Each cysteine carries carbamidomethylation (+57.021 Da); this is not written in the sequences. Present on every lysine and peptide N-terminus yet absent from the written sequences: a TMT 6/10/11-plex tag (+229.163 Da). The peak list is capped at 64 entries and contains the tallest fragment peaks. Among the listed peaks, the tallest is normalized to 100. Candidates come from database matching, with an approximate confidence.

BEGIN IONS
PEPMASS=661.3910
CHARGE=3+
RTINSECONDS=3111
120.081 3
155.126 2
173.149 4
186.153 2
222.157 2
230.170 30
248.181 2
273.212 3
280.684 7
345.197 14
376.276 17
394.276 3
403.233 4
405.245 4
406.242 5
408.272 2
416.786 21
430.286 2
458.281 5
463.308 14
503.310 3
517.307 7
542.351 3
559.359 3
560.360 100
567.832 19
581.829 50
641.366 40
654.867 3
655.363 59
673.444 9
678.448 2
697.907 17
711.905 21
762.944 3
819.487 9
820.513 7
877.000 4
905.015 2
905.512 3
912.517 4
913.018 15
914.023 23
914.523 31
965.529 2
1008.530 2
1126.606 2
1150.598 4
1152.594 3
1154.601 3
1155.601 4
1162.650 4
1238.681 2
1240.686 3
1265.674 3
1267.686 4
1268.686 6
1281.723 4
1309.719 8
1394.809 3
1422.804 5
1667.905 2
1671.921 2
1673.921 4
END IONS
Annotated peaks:
* 376.276 = y1
* 463.308 = y2
* 560.360 = y3
* 280.684 = y3^2+
* 673.444 = y4
* 820.513 = y5
* 762.944 = y8^2+
* 819.487 = y9^2+
* 345.197 = b1
* 458.281 = b2
* 408.272 = b3^2+
* 517.307 = b4^2+
* 1162.650 = b5
* 581.829 = b5^2+
* 1309.719 = b6
* 655.363 = b6^2+
* 1422.804 = b7
* 711.905 = b7^2+
* 542.351 = y3-H2O
* 1150.598 = y7-NH3
* 430.286 = a2
* 1281.723 = a6
* 1394.809 = a7
* 120.081 = imm F
* 230.170 = intact tag
Assignment: DIKW[+31.9898]EFIPSK (90%)
Molecular formula: C85[13C]12H151N16[15N]3O24
Calculated monoisotopic mass: 1981.1493 Da
Explained intensity: 60%
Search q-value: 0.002
Protein: V-type proton ATPase catalytic subunit A (Atp6v1a, A0A1W2Q641)
Precursor neutral mass: 1981.151 Da
Residues the ladder does not order: none

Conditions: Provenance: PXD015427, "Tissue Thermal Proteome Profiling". Taxonomy: Rattus norvegicus. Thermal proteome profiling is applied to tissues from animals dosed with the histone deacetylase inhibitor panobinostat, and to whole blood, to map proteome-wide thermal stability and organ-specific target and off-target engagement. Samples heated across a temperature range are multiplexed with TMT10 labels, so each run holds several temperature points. The digestion used trypsin. Precursors were fragmented using HCD; instrument: Q Exactive.